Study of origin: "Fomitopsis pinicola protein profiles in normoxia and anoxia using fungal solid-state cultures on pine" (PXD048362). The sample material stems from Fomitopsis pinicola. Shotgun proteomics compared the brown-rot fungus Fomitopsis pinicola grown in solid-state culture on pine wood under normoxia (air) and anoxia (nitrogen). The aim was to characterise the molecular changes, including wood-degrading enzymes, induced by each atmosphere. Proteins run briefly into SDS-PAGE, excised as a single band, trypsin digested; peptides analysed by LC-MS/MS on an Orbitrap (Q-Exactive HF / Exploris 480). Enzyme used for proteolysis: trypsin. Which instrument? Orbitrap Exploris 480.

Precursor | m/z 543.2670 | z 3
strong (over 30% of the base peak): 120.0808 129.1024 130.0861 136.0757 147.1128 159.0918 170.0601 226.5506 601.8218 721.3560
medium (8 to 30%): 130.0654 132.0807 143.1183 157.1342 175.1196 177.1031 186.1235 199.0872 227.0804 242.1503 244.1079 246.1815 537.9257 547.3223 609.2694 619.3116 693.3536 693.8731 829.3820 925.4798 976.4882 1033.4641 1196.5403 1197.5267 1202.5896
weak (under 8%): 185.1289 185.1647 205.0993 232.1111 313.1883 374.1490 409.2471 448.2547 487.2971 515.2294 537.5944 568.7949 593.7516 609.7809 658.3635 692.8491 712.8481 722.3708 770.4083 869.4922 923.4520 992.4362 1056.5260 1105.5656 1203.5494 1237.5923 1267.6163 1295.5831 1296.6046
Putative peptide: WGFTNVNREDYVK - 0.99
Formula: C74H106N20O22 | Theoretical neutral mass: 1626.7791 Da | Intensity explained: 42% | Bond coverage: 8 of 12
Interpreted peaks:
| m/z | ion |
|---|---|
| 159.0918 | W immonium |
| 147.1128 | y1 |
| 130.0861 | y1-NH3 |
| 129.1024 | y1-H2O |
| 136.0757 | Y immonium |
| 120.0808 | F immonium |
| 721.3560 | y12^2 |
| 619.3116 | y10^2 |
| 246.1815 | y2 |
| 693.3536 | y11^2 isotope |
| 244.1079 | b2 |
| 537.9257 | precursor-NH3^3 isotope |
| 692.8491 | y11^2 |
| 537.5944 | precursor-NH3^3 |
| 409.2471 | y3 |
| 568.7949 | y9^2 |
| 923.4520 | y7 |
| 712.8481 | y12-NH3^2 |